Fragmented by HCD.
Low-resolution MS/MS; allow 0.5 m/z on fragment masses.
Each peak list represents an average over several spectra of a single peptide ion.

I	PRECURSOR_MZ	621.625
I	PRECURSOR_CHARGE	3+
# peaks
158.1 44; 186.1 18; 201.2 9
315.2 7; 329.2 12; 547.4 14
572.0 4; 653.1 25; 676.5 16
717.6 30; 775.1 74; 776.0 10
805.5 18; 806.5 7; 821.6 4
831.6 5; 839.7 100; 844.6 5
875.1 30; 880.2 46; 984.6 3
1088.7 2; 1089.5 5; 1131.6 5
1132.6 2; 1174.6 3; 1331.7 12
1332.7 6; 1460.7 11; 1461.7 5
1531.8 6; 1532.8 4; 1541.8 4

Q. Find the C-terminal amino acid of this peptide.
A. Lysine, written K.

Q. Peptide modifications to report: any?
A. No.

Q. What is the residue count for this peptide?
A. 16 residues in total.

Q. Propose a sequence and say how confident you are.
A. NAEDEERTLEESLEAK [99%]

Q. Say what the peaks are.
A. 839.7 is y14++; 775.1 is y13++; 158.1 is a2; 717.6 is y12++; 875.1 is y15++; 653.1 is y11++; 805.5 is y7; 186.1 is b2; 676.5 is y6; 547.4 is y5; 329.2 is y3-H2O; 201.2 is y2-NH3; 806.5 is y7 13C; 315.2 is b3; 1531.8 is y13-NH3; 844.6 is b7; 1532.8 is y13-NH3 13C

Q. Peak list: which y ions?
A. y5, y6, y7, y11, y12, y13, y14 and y15.

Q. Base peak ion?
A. m/z: 839.7 | Ion: y14++ | Description: the last 14 residues (EDEERTLEESLEAK), charge 2+

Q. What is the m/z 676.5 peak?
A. At m/z 676.5 the ion is y6, which denotes the last 6 residues (ESLEAK), charge 1+.